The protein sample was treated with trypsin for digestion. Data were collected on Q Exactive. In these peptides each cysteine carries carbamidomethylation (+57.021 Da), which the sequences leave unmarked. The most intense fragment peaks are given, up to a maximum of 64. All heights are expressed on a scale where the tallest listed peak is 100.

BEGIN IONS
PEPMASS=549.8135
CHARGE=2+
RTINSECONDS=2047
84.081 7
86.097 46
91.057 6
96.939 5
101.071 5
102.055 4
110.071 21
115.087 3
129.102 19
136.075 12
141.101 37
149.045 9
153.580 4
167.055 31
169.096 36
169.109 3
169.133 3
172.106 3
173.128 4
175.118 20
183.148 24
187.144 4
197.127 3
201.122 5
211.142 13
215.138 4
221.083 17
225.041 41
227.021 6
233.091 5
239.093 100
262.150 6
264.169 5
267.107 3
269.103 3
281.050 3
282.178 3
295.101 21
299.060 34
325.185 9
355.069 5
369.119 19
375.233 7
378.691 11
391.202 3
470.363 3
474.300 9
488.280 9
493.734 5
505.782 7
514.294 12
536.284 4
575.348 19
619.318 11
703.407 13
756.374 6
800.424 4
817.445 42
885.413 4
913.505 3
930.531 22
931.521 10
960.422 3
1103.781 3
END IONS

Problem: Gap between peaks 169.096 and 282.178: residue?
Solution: Subtraction gives 113.082, which matches the residue mass of leucine or isoleucine (L/I) (113.084).

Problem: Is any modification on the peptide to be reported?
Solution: No, nothing to report.

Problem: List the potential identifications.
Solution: APLNQTVLSR
How sure: 99%
Other candidates: n/a

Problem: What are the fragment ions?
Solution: 86.097 is imm. L/I, 101.071 is imm. Q, 141.101 is a2+, 169.096 is b2+, 175.118 is y1+, 262.150 is y2+, 264.169 is b3-H2O+, 282.178 is b3+, 325.185 is int PLN, 375.233 is y3+, 474.300 is y4+, 505.782 is y9-NH3++, 514.294 is y9++, 575.348 is y5+, 703.407 is y6+, 800.424 is y7-NH3+, 817.445 is y7+, 913.505 is y8-NH3+, 930.531 is y8+

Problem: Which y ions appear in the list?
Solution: y1, y2, y3, y4, y5, y6, y7, y8 and y9.